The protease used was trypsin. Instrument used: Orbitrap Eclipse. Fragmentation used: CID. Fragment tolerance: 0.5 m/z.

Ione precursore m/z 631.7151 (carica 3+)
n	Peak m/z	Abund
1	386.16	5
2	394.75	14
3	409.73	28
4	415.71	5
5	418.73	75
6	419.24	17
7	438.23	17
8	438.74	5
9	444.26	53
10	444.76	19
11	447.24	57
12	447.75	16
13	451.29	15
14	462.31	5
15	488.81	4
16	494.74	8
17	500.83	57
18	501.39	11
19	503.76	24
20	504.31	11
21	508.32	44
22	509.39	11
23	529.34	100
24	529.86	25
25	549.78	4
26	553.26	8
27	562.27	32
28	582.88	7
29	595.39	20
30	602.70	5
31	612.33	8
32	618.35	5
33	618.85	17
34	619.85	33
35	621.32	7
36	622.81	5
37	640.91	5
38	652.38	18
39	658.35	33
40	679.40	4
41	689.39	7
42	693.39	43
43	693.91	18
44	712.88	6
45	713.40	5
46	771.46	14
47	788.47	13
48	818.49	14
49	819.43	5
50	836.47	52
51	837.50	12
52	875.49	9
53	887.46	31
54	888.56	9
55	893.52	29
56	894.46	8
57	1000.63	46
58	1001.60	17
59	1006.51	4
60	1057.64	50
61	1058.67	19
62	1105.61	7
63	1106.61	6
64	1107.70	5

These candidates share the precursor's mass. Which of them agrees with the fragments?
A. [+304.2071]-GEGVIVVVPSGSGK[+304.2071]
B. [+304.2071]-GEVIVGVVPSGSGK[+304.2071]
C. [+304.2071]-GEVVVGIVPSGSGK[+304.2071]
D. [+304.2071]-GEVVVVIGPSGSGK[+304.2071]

D = [+304.2071]-GEVVVVIGPSGSGK[+304.2071].

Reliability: 0.99
Explained peaks: y1 = 451.29, y2 = 508.32, y3 = 595.39, y4 = 652.38, y6 = 836.47, y6 2+ = 418.73, y7 = 893.52, y7 2+ = 447.24, y8 = 1006.51, y8 2+ = 503.76, y9 = 1105.61, y9 2+ = 553.26, b4 = 689.39, b5 = 788.47, b5 2+ = 394.75, b6 = 887.46, b7 = 1000.63, b7 2+ = 500.83, b8 = 1057.64, b8 2+ = 529.34, b10 2+ = 621.32, b12 2+ = 693.39, y6-H2O = 818.49, y7-H2O = 875.49, y7-H2O 2+ = 438.23, y8-H2O 2+ = 494.74, b10-H2O 2+ = 612.33, b11-H2O 2+ = 640.91, b13-H2O 2+ = 712.88, a3 = 562.27, y2 13C = 509.39, y6 13C = 837.50, b6 13C = 888.56, y7 13C = 894.46, b7 13C = 1001.60, b8 13C = 1058.67, y9 13C = 1106.61